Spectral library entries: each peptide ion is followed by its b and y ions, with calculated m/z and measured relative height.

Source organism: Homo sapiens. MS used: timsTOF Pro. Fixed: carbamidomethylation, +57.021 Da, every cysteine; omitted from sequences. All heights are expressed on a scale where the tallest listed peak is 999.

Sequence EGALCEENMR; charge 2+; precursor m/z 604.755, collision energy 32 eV
- 258.108;89 <b3>
- 306.159;93 <y2>
- 371.193;64 <b4>
- 420.202;177 <y3>
- 531.223;98 <b5>
- 549.245;134 <y4>
- 660.266;42 <b6>
- 678.288;273 <y5>
- 789.308;14 <b7>
- 838.318;999 <y6>
- 951.402;275 <y7>
- 1022.439;87 <y8>
- 1034.392;57 <b9>
- 1079.461;44 <y9>

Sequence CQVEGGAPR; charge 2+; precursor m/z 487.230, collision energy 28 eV
- 272.172;519 <y2>
- 289.096;900 <b2>
- 400.230;450 <y4>
- 457.252;420 <y5>
- 586.294;671 <y6>
- 685.363;999 <y7>
- 813.421;496 <y8>

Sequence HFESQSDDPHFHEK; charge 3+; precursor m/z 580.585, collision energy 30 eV
- 285.135;999 <b2>
- 397.701;462 <y6(2+)>
- 413.214;595 <y3>
- 414.177;993 <b3>
- 560.283;572 <y4>
- 590.736;208 <b10(2+)>
- 620.273;814 <y10(2+)>
- 629.268;543 <b5>
- 664.271;410 <b11(2+)>
- 697.342;889 <y5>
- 728.310;566 <y12(2+)>
- 732.800;491 <b12(2+)>
- 794.394;266 <y6>
- 797.321;664 <b13(2+)>
- 831.327;323 <b7>
- 909.421;543 <y7>
- 946.354;757 <b8>
- 1024.448;289 <y8>
- 1043.406;364 <b9>

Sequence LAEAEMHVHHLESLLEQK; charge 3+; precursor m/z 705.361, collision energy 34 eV
- 404.214;291 <y3>
- 517.298;425 <y4>
- 548.803;321 <y9(2+)>
- 578.272;502 <b10(2+)>
- 630.382;226 <y5>
- 666.867;999 <y11(2+)>
- 717.414;280 <y6>
- 735.397;270 <y12(2+)>
- 742.851;268 <b13(2+)>
- 782.350;146 <b7>
- 799.393;277 <b14(2+)>
- 800.917;336 <y13(2+)>
- 846.457;181 <y7>
- 855.935;262 <b15(2+)>
- 865.438;256 <y14(2+)>
- 881.419;125 <b8>
- 900.957;288 <y15(2+)>
- 920.457;270 <b16(2+)>
- 959.541;244 <y8>
- 965.478;241 <y16(2+)>
- 1000.997;342 <y17(2+)>
- 1018.477;101 <b9>
- 1096.600;244 <y9>
- 1233.659;122 <y10>

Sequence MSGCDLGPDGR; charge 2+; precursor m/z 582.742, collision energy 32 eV
- 219.080;299 <b2>
- 232.140;552 <y2>
- 276.101;389 <b3>
- 436.132;264 <b4>
- 444.220;280 <y4>
- 501.242;987 <y5>
- 551.159;179 <b5>
- 614.326;758 <y6>
- 721.264;264 <b7>
- 729.353;828 <y7>
- 889.383;595 <y8>
- 946.405;999 <y9>
- 1033.437;117 <y10>

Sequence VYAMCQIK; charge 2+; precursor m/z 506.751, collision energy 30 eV
- 388.255;536 <y3>
- 548.286;813 <y4>
- 679.327;175 <y5>
- 750.364;999 <y6>
- 913.427;570 <y7>

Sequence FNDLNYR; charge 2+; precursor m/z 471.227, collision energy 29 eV
- 338.182;266 <y2>
- 377.146;280 <b3>
- 452.225;193 <y3>
- 565.309;210 <y4>
- 604.273;301 <b5>
- 680.336;999 <y5>
- 794.379;494 <y6>

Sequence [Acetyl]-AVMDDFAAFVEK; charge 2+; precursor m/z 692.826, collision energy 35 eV
- 375.224;468 <y3>
- 574.218;741 <b5>
- 593.329;999 <y5>
- 664.366;765 <y6>
- 721.286;656 <b6>
- 792.323;437 <b7>
- 811.435;484 <y7>
- 926.462;734 <y8>
- 1041.489;382 <y9>
- 1172.529;312 <y10>

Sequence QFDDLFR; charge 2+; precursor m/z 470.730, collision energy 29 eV
- 322.187;48 <y2>
- 435.271;988 <y3>
- 550.298;414 <y4>
- 665.325;999 <y5>
- 812.394;792 <y6>

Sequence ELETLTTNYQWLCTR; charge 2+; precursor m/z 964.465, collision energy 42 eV
- 436.197;999 <y3>
- 549.281;640 <y4>
- 586.308;656 <b5>
- 687.356;859 <b6>
- 863.419;406 <y6>
- 1065.510;531 <b9>
- 1140.526;562 <y8>
- 1241.573;398 <y9>
- 1342.621;226 <y10>
- 1379.648;70 <b11>

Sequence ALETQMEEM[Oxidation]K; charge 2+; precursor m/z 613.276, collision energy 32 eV
- 314.171;488 <b3>
- 415.219;594 <b4>
- 423.191;502 <y3>
- 543.277;154 <b5>
- 552.233;372 <y4>
- 674.318;497 <b6>
- 683.274;999 <y5>
- 803.360;439 <b7>
- 811.332;246 <y6>
- 912.380;883 <y7>
- 1041.423;372 <y8>

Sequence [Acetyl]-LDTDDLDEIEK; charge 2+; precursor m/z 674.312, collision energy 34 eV
- 389.239;671 <y3>
- 518.282;280 <y4>
- 715.314;999 <b6>
- 830.341;705 <b7>
- 959.384;489 <b8>
- 976.447;300 <y8>
- 1072.468;251 <b9>
- 1201.511;587 <b10>